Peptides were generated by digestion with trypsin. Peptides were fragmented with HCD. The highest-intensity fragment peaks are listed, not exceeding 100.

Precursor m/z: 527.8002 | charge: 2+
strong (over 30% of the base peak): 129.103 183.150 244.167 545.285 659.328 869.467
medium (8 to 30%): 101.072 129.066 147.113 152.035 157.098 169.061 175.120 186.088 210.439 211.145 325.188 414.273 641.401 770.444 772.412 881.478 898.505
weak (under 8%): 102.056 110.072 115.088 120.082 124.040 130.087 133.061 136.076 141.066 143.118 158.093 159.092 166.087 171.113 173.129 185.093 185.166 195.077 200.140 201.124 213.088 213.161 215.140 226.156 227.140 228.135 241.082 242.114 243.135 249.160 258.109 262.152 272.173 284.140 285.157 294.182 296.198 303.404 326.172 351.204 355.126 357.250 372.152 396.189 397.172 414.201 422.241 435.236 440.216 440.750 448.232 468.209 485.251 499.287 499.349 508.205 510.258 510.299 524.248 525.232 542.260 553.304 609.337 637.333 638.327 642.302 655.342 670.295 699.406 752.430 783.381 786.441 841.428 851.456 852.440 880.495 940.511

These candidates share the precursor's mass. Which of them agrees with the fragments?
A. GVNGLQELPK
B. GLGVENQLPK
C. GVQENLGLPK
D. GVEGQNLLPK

C fits best. Compare the matched b and y ions: 6 for A, 6 for B, 11 for C and 6 for D.

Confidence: 99%
Marked peaks:
Imm-Q	101.072
Imm-E	102.056
a2	129.103
y1-NH3	130.087
y1	147.113
b2	157.098
y2-H2O	226.156
y2-NH3	227.140
y2	244.167
b3	285.157
y3	357.250
int QEN	372.152
b4-H2O	396.189
b4-NH3	397.172
b4	414.201
y4	414.273
y8-H2O++	440.750
y9++	499.287
y6	641.401
y7-H2O	752.430
y7	770.444
y8-H2O	880.495
y8-NH3	881.478
y8	898.505